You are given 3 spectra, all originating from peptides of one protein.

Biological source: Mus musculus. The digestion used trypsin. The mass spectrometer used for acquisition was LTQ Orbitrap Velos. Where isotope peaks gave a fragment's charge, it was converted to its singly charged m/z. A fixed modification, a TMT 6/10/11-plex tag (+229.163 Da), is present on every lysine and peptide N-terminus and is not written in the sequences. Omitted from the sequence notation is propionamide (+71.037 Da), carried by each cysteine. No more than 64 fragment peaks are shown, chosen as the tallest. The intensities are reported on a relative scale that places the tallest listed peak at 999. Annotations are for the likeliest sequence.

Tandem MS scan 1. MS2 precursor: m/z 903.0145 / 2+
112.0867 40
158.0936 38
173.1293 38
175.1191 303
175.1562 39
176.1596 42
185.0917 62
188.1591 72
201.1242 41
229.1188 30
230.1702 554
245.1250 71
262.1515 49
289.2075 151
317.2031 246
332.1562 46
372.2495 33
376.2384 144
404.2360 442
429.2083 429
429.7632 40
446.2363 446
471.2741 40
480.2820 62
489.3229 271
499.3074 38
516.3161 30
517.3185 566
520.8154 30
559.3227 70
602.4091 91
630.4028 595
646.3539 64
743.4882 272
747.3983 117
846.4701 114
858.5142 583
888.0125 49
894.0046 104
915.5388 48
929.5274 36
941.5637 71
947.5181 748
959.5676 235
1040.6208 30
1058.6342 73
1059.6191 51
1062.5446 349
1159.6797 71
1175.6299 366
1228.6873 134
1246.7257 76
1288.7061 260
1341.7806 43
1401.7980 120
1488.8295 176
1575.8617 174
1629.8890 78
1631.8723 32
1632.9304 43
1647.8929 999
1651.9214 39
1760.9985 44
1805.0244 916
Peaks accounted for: {"y1 +R": 175.12, "y2 +S": 262.15, "y4 +PS": 446.24, "y5 +I": 559.32, "y6 +S": 646.35, "y7 +T": 747.40, "y8 +V": 846.47, "y9 +T": 947.52, "y10 +D": 1062.54, "y11 +L": 1175.63, "y12 +L": 1288.71, "y13 +L": 1401.80, "y14 +S": 1488.83, "b1 +S": 317.20, "b2 +S": 404.24, "b3 +L": 517.32, "b4 +L": 630.40, "b5 +L": 743.49, "b6 +D": 858.51, "b7 +T": 959.57, "b8 +V": 1058.63, "b9 +T": 1159.68, "y1-NH3": 158.09, "y2-NH3": 245.13, "y3-NH3": 332.16, "y4-NH3": 429.21, "b3-H2O": 499.31, "b8-H2O": 1040.62, "b11-H2O": 1341.78, "a1": 289.21, "a2": 376.24, "a3": 489.32, "a4": 602.41, "precursor-H2O 2+": 894.00, "precursor": 1805.02, "SL-CO internal": 173.13, "PS internal": 185.09, "SL internal": 201.12, "LD internal": 229.12, "imm. R-NH3": 112.09, "tag ion": 230.17}
Top hit: SSLLLDTVTSIPSSR
P(correct): 0.99

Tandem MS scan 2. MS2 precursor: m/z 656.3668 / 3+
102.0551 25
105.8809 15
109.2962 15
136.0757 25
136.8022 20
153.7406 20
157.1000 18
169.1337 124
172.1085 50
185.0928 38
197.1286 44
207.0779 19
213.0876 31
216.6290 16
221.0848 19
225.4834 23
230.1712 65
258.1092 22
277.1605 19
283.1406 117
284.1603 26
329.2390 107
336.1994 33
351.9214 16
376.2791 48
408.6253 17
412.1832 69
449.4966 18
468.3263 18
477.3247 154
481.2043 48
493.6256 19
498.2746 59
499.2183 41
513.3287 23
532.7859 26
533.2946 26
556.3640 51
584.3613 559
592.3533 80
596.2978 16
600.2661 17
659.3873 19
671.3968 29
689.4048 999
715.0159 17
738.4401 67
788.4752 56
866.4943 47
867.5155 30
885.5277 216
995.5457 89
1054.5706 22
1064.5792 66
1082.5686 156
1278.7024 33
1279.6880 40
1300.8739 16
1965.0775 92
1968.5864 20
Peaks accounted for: {"y1 +K": 376.28, "y2 +T": 477.32, "y3 +D": 592.35, "y4 +P": 689.40, "y5 +V": 788.48, "y6 +P": 885.53, "b1 +V": 329.24, "b3 +PS": 513.33, "b4 +A": 584.36, "b6 +PG": 738.44, "b7 +Q": 866.49, "b8 +E": 995.55, "b9 +S": 1082.57, "b11 +PV": 1278.70, "y4-H2O": 671.40, "y4-H2O 2+": 336.20, "y6-H2O": 867.52, "a4": 556.36, "a9": 1054.57, "PV-CO internal": 169.13, "PS internal": 185.09, "PV internal": 197.13, "PD internal": 213.09, "QE internal": 258.11, "PGQ internal": 283.14, "SPV internal": 284.16, "PGQE internal": 412.18, "PGQES internal": 499.22, "imm. E": 102.06, "tag ion": 230.17}
Top hit: VPSAPGQESPVPDTK
P(correct): 0.99

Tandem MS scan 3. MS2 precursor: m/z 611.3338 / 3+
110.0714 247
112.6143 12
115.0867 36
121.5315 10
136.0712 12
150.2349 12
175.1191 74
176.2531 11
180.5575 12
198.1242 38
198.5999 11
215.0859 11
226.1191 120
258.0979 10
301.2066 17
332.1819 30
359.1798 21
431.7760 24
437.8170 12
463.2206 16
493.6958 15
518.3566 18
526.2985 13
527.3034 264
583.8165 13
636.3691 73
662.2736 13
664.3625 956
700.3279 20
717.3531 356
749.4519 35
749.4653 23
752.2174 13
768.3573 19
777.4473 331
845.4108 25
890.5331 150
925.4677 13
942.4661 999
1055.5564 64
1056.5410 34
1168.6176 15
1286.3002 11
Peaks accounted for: {"y1 +R": 175.12, "y6": 717.35, "y6 2+": 359.18, "y7 +Q": 845.41, "y8 +P": 942.47, "y9 +I": 1055.56, "b1 +A": 301.21, "b3 +PE": 527.30, "b4 +H": 664.36, "b5 +I": 777.45, "b6 +I": 890.53, "y6-NH3": 700.33, "y8-NH3 2+": 463.22, "a4": 636.37, "a5": 749.45, "PQ-CO internal": 198.12, "PQ internal": 226.12, "imm. H": 110.07}
Top hit: APEHIIPQPTQTDR
P(correct): 0.99

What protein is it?
Microtubule-associated protein 1A (Map1a, Q9QYR6).